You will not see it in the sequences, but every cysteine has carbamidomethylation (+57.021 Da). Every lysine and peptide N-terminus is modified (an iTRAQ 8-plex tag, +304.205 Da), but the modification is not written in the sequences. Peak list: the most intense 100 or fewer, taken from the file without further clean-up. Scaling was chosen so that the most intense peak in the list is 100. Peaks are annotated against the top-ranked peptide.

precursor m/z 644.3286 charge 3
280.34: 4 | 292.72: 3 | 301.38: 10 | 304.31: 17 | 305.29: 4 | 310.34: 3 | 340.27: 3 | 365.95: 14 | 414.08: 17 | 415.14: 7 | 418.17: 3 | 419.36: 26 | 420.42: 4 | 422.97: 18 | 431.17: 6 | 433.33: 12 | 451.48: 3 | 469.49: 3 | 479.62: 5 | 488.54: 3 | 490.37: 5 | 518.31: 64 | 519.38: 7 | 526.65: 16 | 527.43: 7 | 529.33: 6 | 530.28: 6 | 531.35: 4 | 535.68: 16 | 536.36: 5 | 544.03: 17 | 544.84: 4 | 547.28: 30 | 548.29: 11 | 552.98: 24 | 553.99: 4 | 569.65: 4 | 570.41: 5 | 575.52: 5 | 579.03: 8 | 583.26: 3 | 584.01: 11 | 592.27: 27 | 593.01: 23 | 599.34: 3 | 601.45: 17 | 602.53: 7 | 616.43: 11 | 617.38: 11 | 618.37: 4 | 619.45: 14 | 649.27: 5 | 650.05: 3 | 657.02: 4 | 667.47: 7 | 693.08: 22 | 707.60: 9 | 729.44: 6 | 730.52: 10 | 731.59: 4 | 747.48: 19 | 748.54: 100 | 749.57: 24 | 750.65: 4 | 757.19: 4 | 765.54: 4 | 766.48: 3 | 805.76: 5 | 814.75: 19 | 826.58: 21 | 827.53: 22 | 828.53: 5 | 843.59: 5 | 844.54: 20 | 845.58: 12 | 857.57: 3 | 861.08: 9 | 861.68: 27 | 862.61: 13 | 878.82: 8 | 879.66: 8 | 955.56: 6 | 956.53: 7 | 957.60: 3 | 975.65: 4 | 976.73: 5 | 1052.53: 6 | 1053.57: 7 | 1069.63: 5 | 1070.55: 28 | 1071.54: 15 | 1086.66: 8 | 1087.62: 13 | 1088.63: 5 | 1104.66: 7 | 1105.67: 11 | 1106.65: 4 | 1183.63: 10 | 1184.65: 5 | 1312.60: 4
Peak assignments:
  748.54 b4
  518.31 b2
  547.28 y4
  1070.55 y9
  861.68 b5
  419.36 b1
  749.57 b4 iso1
  827.53 y7-NH3
  693.08 b10++
  844.54 y7
  814.75 b12++
  747.48 y6
  422.97 y7++
  304.31 y2
  601.45 b3-H2O
  535.68 b7-H2O++ or y9++
  1071.54 y9 iso1
  619.45 b3
  862.61 b5 iso1
  1087.62 b7
  845.58 y7 iso1
  433.33 y3
  616.43 y5-H2O
  548.29 y4 iso1
  1183.63 y10
  730.52 b4-H2O or y6-NH3
  707.60 y12++
  519.38 b2 iso1
  1053.57 y9-NH3
  530.28 y4-NH3
  955.56 y8-H2O
  529.33 y4-H2O
  729.44 y6-H2O
  1052.53 y9-H2O
  843.59 b5-H2O
  828.53 y7-NH3 iso1
  1069.63 b7-H2O
  1088.63 b7 iso1
  420.42 b1 iso1
  657.02 y11++
First choice: NVTELN(-nh3)EPLSNEER (likely)
Precursor neutral mass: 1929.964 Da

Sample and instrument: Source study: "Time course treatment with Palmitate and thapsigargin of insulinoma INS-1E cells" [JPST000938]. Sample organism: Rattus rattus. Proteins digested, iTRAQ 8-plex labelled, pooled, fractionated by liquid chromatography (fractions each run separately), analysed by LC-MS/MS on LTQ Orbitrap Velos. Sample conditions: material: INS-1E insulinoma cells; strain: INS-1E. The proteins had been digested by trypsin. Acquisition: CID on LTQ Orbitrap Velos. Fragment tolerance: 0.5 m/z.